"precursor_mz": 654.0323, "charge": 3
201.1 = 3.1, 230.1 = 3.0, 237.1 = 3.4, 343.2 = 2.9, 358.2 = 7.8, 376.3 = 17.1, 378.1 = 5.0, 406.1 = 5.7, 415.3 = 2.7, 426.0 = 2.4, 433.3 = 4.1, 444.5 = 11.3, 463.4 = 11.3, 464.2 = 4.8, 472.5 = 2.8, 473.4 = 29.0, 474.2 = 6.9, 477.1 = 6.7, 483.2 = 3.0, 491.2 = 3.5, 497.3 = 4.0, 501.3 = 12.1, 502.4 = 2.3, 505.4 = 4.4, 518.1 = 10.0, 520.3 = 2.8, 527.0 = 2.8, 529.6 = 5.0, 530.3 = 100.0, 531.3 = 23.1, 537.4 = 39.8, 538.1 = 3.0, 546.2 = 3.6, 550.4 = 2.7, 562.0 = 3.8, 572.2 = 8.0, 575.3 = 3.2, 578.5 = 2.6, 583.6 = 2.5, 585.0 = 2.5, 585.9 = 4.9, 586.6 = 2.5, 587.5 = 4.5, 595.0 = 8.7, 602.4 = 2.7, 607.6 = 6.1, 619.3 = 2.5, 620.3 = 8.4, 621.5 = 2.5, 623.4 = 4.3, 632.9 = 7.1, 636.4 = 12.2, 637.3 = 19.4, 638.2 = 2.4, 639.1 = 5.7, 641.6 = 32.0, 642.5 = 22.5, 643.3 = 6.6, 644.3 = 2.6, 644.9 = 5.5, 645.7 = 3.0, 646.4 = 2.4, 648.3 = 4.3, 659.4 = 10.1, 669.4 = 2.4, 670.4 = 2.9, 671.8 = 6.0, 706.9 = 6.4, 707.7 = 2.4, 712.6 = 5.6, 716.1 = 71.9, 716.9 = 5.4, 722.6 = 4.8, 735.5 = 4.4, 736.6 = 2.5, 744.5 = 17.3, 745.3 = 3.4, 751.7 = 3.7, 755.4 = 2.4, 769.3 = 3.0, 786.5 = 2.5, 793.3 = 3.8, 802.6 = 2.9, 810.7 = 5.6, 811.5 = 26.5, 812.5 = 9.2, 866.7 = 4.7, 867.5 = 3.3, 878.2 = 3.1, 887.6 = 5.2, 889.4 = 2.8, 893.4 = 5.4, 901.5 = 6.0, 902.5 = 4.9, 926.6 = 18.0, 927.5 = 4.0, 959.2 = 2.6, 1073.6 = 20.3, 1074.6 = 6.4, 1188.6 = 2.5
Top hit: [TMT6plex]-ISAPNVDFN[Deamidated]LEGPK[TMT6plex] (99%)
Monoisotopic mass: 1959.0719 Da
Precursor mass error: +1.6 ppm
Share of listed intensity explained: 54%
Bonds covered: 9 of 13
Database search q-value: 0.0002
Protein match: Neuroblast differentiation-associated protein AHNAK (AHNAK, Q09666)
Residues: 5447-5460
Taxon: Homo sapiens
Stretches of unproven order: I1-A3, P4-V6
Ion assignments: y1+ (376.3); y6++ (444.5); y2+ (473.4); y2+ isotope (474.2); b3+ (501.3); b3+ isotope (502.4); y7++ (518.1); y3+ (530.3); y3+ isotope (531.3); b8++ (537.4); y8++ (575.3); b9++ (595.0); y4+ (659.4); b11++ (716.1); b12++ (744.5); b6+ (811.5); b6+ isotope (812.5); y6+ (887.6); b7+ (926.6); b7+ isotope (927.5); b8+ (1073.6); b8+ isotope (1074.6); b9+ (1188.6)

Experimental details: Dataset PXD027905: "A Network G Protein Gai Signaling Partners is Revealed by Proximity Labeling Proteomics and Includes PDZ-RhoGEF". The sample was sourced from Homo sapiens. Cleavage enzyme: trypsin. Run on Orbitrap Fusion, fragmented with CID. The fragment scans are low resolution (about ±0.5 m/z).